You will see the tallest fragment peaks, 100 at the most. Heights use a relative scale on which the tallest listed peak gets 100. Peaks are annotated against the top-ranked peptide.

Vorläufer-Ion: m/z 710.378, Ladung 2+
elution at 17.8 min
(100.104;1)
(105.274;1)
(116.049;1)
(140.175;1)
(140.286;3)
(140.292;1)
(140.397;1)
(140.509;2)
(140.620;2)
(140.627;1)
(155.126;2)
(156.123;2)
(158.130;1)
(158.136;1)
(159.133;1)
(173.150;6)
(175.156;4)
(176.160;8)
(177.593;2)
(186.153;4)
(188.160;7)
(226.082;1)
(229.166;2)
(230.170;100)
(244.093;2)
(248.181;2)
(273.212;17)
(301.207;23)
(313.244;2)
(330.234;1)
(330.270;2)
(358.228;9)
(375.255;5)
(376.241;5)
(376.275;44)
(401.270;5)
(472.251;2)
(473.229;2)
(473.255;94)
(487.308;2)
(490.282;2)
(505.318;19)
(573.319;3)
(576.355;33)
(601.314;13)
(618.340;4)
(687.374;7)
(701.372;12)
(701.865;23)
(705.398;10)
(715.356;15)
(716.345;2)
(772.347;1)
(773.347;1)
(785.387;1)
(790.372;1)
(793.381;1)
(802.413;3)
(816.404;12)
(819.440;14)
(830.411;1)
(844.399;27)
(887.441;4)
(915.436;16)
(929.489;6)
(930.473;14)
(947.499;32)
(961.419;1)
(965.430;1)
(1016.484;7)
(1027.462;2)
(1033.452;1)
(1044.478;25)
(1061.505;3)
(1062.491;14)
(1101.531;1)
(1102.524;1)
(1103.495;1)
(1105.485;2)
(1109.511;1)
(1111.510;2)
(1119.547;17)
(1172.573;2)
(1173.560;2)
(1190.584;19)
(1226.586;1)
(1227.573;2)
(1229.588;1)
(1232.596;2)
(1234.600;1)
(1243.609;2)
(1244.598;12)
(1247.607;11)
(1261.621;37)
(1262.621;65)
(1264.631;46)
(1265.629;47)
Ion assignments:
230.17  whole tag
473.26  b3
376.28  y1
576.36  y3
947.50  y6
844.40  b6
1044.48  b8
301.21  b1
701.87  parent-NH3(2+)
505.32  y2
1119.55  y8
273.21  a1
915.44  b7
715.36  b5
930.47  y6-NH3
819.44  y5
601.31  b4
701.37  parent-H2O(2+)
816.40  a6
705.40  y4
358.23  b2
1016.48  a8
929.49  y6-H2O
887.44  a7
573.32  a4
802.41  y5-NH3
487.31  y2-H2O
1027.46  b8-NH3
244.09  int DQ
330.23  a2
1102.52  y8-NH3
1101.53  y8-H2O
Best candidate: (tmt)-AGDQNEAEK(tmt) (confidence 99%)
Modified residues: a TMT 6/10/11-plex tag on the N-terminus and a TMT 6/10/11-plex tag on K9; Molecular formula: C53[13C]8H100N14[15N]2O22; Matched intensity: 61%; Species: Rattus norvegicus; Residues the ladder does not order: none

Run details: In terms of species, the sample is from Rattus norvegicus. Enzyme: trypsin. Note that the data were acquired on Q Exactive with HCD fragmentation.